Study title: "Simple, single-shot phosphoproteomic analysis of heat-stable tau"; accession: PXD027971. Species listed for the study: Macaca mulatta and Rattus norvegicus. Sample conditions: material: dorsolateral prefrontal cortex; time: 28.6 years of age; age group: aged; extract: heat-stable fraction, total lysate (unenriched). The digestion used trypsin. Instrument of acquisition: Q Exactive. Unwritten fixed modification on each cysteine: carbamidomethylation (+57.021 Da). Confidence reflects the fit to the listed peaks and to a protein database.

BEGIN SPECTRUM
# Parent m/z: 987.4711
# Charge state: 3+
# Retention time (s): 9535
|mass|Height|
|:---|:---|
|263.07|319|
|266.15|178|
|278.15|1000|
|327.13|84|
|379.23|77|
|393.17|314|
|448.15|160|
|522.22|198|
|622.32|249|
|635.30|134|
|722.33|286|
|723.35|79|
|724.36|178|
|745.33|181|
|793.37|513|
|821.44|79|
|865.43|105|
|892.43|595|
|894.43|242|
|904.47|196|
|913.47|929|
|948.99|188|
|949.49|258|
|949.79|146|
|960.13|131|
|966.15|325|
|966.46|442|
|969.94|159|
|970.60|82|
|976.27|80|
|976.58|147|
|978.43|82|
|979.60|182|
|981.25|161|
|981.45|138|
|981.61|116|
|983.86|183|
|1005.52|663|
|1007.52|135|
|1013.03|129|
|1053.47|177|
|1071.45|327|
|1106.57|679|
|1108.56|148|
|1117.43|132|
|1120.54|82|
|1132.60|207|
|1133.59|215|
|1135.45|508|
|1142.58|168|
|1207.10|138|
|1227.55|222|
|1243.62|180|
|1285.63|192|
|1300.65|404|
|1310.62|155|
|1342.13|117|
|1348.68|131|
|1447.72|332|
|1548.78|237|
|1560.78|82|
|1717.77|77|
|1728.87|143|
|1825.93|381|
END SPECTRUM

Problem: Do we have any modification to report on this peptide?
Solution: Yes. Present: oxidation on M2.

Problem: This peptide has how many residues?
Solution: Its length is 27 residues.

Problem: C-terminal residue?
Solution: Lysine (K)

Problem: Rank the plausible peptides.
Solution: DM[Oxidation]QGTEEEKAPPALFGHTLVASLEDMK (very strong, 99%)

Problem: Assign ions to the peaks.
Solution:
y2	278.15
y3	393.17
y4	522.22
y5	635.30
y6	722.33
y7	793.37
y8	892.43
y9	1005.52
y10	1106.57
y11	1243.62
y11^2+	622.32
y12	1300.65
y13	1447.72
y13^2+	724.36
y14	1560.78
y16	1728.87
y17	1825.93
y17^2+	913.47
y18^2+	948.99
y19^2+	1013.03
y24^2+	1285.63
b2	263.07
b4	448.15
b10	1135.45
b16	1717.77
b18^2+	978.43
b25^2+	1342.13
y17-H2O^2+	904.47
b3-CH4SO	327.13
b10-CH4SO	1071.45
b10-H2O	1117.43
b18-NH3^2+	969.94
precursor-H2O^3+	981.45
internal APP	266.15
internal PPAL	379.23
y18^2+ isotope	949.49

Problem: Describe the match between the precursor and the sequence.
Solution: theoretical_mz=987.4721; error=-1.0 ppm.